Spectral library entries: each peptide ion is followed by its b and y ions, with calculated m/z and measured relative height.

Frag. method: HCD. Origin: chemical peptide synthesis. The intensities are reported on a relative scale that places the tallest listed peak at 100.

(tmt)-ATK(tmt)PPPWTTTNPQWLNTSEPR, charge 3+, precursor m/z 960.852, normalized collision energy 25
{1653.937, 7.0} = b(11)
{1644.798, 3.0} = y(14)
{1543.750, 5.0} = y(13)
{1442.702, 5.0} = y(12)
{1341.655, 15.0} = y(11)
{1305.192, 14.0} = b(19)++
{1290.674, 3.0} = y(20)++
{1240.671, 4.0} = b(18)++
{1236.750, 4.0} = b(7)
{1227.612, 67.0} = y(10)
{1146.631, 7.0} = b(16)++
{1130.559, 6.0} = y(9)
{1089.609, 10.0} = b(15)++
{1061.521, 20.0} = y(18)++
{1033.067, 11.0} = b(14)++
{1002.500, 18.0} = y(8)
{827.472, 100.0} = b(11)++
{816.421, 16.0} = y(7)
{770.450, 33.0} = b(10)++
{759.513, 26.0} = b(3)
{719.927, 20.0} = b(9)++
{703.337, 15.0} = y(6)
{671.331, 6.0} = y(11)++
{669.403, 24.0} = b(8)++
{618.879, 17.0} = b(7)++
{614.309, 30.0} = y(10)++
{589.294, 4.0} = y(5)
{488.246, 5.0} = y(4)
{477.313, 3.0} = b(5)++
{428.786, 6.0} = b(4)++
{402.255, 4.0} = b(2)
{401.214, 3.0} = y(3)
{380.260, 15.0} = b(3)++
{301.207, 4.0} = b(1)
{272.172, 29.0} = y(2)
{175.119, 3.0} = y(1)

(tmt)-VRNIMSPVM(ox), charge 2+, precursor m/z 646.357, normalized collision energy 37
{1126.660, 12.0} = b(8)
{1027.592, 7.0} = b(7)
{963.475, 2.0} = y(8)
{930.539, 82.0} = b(6)
{843.507, 43.0} = b(5)
{712.467, 18.0} = b(4)
{599.383, 13.0} = b(3)
{563.834, 70.0} = b(8)++
{514.300, 100.0} = b(7)++
{485.340, 9.0} = b(2)
{465.773, 89.0} = b(6)++
{449.206, 8.0} = y(4)
{422.257, 37.0} = b(5)++
{362.174, 32.0} = y(3)
{356.737, 15.0} = b(4)++
{329.239, 5.0} = b(1)
{265.122, 18.0} = y(2)
{166.053, 64.0} = y(1)

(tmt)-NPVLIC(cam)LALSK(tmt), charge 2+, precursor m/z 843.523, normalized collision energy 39
{1342.833, 26.0} = y(10)
{1245.780, 4.0} = y(9)
{1223.738, 6.0} = b(9)
{1146.712, 17.0} = y(8)
{1110.654, 8.0} = b(8)
{1039.617, 8.0} = b(7)
{1033.628, 21.0} = y(7)
{926.533, 16.0} = b(6)
{920.544, 38.0} = y(6)
{766.502, 23.0} = b(5)
{760.513, 12.0} = y(5)
{653.418, 53.0} = b(4)
{647.429, 29.0} = y(4)
{576.392, 29.0} = y(3)
{540.334, 45.0} = b(3)
{463.308, 40.0} = y(2)
{441.266, 23.0} = b(2)
{376.276, 58.0} = y(1)
{344.213, 100.0} = b(1)

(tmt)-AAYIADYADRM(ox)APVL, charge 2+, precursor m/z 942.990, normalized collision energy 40
{1183.583, 19.0} = b(9)
{1068.556, 9.0} = b(8)
{997.519, 13.0} = b(7)
{834.456, 78.0} = b(6)
{719.429, 22.0} = b(5)
{702.397, 1.0} = y(6)
{670.346, 11.0} = b(10)++
{648.392, 45.0} = b(4)
{535.308, 100.0} = b(3)
{399.260, 4.0} = y(4)
{372.244, 97.0} = b(2)
{328.223, 21.0} = y(3)
{301.207, 84.0} = b(1)
{231.170, 11.0} = y(2)

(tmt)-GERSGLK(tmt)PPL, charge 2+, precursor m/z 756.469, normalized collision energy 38
{1283.784, 4.0} = b(8)
{1186.731, 16.0} = b(7)
{1096.704, 2.0} = y(8)
{940.603, 5.0} = y(7)
{853.571, 4.0} = y(6)
{829.473, 13.0} = b(6)
{716.389, 3.0} = b(5)
{690.922, 6.0} = b(9)++
{683.465, 8.0} = y(4)
{659.367, 3.0} = b(4)
{642.395, 25.0} = b(8)++
{593.869, 100.0} = b(7)++
{572.335, 9.0} = b(3)
{548.856, 15.0} = y(8)++
{416.234, 6.0} = b(2)
{326.207, 65.0} = y(3)
{287.192, 3.0} = b(1)
{229.155, 26.0} = y(2)

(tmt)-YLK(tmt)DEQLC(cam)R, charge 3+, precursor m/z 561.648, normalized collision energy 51
{820.362, 7.0} = y(6)
{705.335, 56.0} = y(5)
{576.292, 26.0} = y(4)
{554.326, 15.0} = b(5)++
{506.318, 38.0} = b(2)
{489.805, 82.0} = b(4)++
{448.234, 7.0} = y(3)
{432.291, 15.0} = b(3)++
{393.234, 79.0} = b(1)
{335.150, 21.0} = y(2)
{175.119, 100.0} = y(1)

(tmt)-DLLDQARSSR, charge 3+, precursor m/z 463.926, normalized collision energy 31
{814.451, 3.0} = b(5)
{686.392, 58.0} = b(4)
{608.330, 9.0} = b(9)++
{571.365, 16.0} = b(3)
{523.291, 20.0} = y(9)++
{521.298, 2.0} = b(7)++
{466.749, 2.0} = y(8)++
{458.281, 29.0} = b(2)
{410.207, 2.0} = y(7)++
{352.694, 100.0} = y(6)++
{349.183, 9.0} = y(3)
{345.197, 11.0} = b(1)
{288.664, 2.0} = y(5)++
{262.151, 2.0} = y(2)
{175.119, 7.0} = y(1)

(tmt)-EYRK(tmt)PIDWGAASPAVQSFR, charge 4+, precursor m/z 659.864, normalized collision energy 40
{1276.643, 12.0} = y(12)
{1090.564, 5.0} = y(11)
{1033.542, 3.0} = y(10)
{1001.052, 4.0} = b(14)++
{962.505, 9.0} = y(9)
{917.007, 9.0} = b(12)++
{891.468, 17.0} = y(8)
{873.491, 17.0} = b(11)++
{837.972, 37.0} = b(10)++
{804.436, 66.0} = y(7)
{802.453, 47.0} = b(9)++
{773.943, 6.0} = b(8)++
{707.383, 49.0} = y(6)
{680.903, 79.0} = b(7)++
{678.377, 4.0} = b(3)
{644.024, 3.0} = b(13)+++
{636.346, 49.0} = y(5)
{623.390, 8.0} = b(6)++
{611.674, 10.0} = b(12)+++
{582.663, 14.0} = b(11)+++
{566.848, 3.0} = b(5)++
{558.984, 25.0} = b(10)+++
{537.278, 38.0} = y(4)
{535.305, 24.0} = b(9)+++
{522.276, 5.0} = b(2)
{518.321, 7.0} = b(4)++
{516.298, 5.0} = b(8)+++
{454.271, 100.0} = b(7)+++
{415.929, 3.0} = b(6)+++
{409.219, 19.0} = y(3)
{402.722, 12.0} = y(7)++
{359.213, 9.0} = b(1)
{345.883, 1.0} = b(4)+++
{339.692, 4.0} = b(3)++
{322.187, 7.0} = y(2)
{175.119, 37.0} = y(1)

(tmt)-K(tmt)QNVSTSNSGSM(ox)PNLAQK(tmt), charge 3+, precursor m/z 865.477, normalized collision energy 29
{1695.874, 6.0} = b(12)
{1666.827, 1.0} = y(14)
{1579.795, 1.0} = y(13)
{1548.838, 8.0} = b(11)
{1478.747, 2.0} = y(12)
{1461.806, 5.0} = b(10)
{1404.785, 5.0} = b(9)
{1391.715, 2.0} = y(11)
{1317.753, 9.0} = b(8)
{1277.672, 3.0} = y(10)
{1203.710, 4.0} = b(7)
{1190.640, 4.0} = y(9)
{1133.619, 3.0} = y(8)
{1116.678, 6.0} = b(6)
{1110.078, 1.0} = b(17)++
{1046.587, 10.0} = y(7)
{1046.049, 4.0} = b(16)++
{1015.630, 6.0} = b(5)
{1010.530, 7.0} = b(15)++
{953.988, 6.0} = b(14)++
{940.473, 1.0} = y(16)++
{928.598, 9.0} = b(4)
{899.551, 100.0} = y(6)
{848.440, 38.0} = b(12)++
{829.530, 5.0} = b(3)
{802.498, 12.0} = y(5)
{774.923, 46.0} = b(11)++
{731.407, 19.0} = b(10)++
{715.487, 3.0} = b(2)
{702.896, 21.0} = b(9)++
{688.456, 19.0} = y(4)
{659.380, 21.0} = b(8)++
{639.340, 2.0} = y(10)++
{602.359, 12.0} = b(7)++
{587.428, 5.0} = b(1)
{575.371, 50.0} = y(3)
{558.843, 10.0} = b(6)++
{523.797, 4.0} = y(7)++
{508.319, 13.0} = b(5)++
{504.334, 32.0} = y(2)
{464.803, 13.0} = b(4)++
{450.279, 31.0} = y(6)++
{415.268, 7.0} = b(3)++
{376.276, 25.0} = y(1)
{358.247, 2.0} = b(2)++

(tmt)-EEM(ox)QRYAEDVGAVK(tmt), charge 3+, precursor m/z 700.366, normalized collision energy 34
{1180.641, 3.8} = y(9)
{1017.578, 5.8} = y(8)
{946.541, 5.8} = y(7)
{870.943, 3.8} = y(13)++
{862.412, 3.8} = b(13)++
{817.498, 15.4} = y(6)
{812.877, 5.8} = b(12)++
{806.422, 3.8} = y(12)++
{777.359, 3.8} = b(11)++
{763.349, 3.8} = b(4)
{748.848, 5.8} = b(10)++
{732.904, 9.6} = y(11)++
{702.471, 100.0} = y(5)
{699.314, 88.5} = b(9)++
{668.875, 15.4} = y(10)++
{641.800, 15.4} = b(8)++
{635.291, 5.8} = b(3)
{603.403, 82.7} = y(4)
{577.279, 3.8} = b(7)++
{546.381, 19.2} = y(3)
{541.761, 3.8} = b(6)++
{488.255, 25.0} = b(2)
{475.344, 38.5} = y(2)
{376.276, 75.0} = y(1)
{359.213, 23.1} = b(1)

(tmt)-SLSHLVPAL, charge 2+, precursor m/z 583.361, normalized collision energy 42
{866.530, 5.0} = b(6)
{767.461, 30.0} = b(5)
{654.377, 100.0} = b(4)
{517.318, 90.0} = b(3)
{430.286, 19.0} = b(2)
{399.260, 2.0} = y(4)
{384.234, 9.0} = b(5)++
{327.692, 62.0} = b(4)++
{317.202, 11.0} = b(1)
{300.192, 42.0} = y(3)
{203.139, 14.0} = y(2)
{132.102, 4.0} = y(1)